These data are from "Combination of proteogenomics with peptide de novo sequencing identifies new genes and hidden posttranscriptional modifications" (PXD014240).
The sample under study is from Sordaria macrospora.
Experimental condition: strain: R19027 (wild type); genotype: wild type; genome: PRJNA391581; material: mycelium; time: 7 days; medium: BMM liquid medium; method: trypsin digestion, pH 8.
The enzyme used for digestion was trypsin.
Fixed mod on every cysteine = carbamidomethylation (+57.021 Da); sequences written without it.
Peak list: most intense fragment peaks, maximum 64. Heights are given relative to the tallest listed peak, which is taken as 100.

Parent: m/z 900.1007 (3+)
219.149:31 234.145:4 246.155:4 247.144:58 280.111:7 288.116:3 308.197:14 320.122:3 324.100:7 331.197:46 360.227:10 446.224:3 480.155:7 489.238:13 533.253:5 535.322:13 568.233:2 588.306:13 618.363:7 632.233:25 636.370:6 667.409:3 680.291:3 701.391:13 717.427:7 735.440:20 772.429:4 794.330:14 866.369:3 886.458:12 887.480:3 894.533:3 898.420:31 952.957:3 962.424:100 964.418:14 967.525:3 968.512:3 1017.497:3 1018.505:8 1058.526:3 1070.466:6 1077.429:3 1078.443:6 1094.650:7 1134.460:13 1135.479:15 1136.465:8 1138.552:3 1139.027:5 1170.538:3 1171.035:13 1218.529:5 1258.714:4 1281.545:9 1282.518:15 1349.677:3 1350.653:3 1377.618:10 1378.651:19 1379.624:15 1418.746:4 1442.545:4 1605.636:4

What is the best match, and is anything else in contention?
  VFLPPIGGLTVYCFGDPANM[+15.9949]SDPSK	0.99

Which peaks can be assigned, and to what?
{"a2": 219.15, "y2": 234.15, "b2": 247.14, "int. LPP": 308.20, "int. FGD": 320.12, "int. YC": 324.10, "y3": 331.20, "b3": 360.23, "y4": 446.22, "int. CFGD": 480.16, "y5": 533.25, "int. PPIGGL": 535.32, "int. PANM[+15.9949]SD": 632.23, "b6": 667.41, "y6": 680.29, "y7": 794.33, "b9": 894.53, "y9-CH4SO": 898.42, "y9": 962.42, "y11-CH4SO": 1070.47, "b11": 1094.65, "y11": 1134.46, "y12": 1281.55}

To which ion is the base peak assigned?
The peak at m/z 962.424 is the ion y9, which here means the last 9 residues (PANMSDPSK), charge 1+.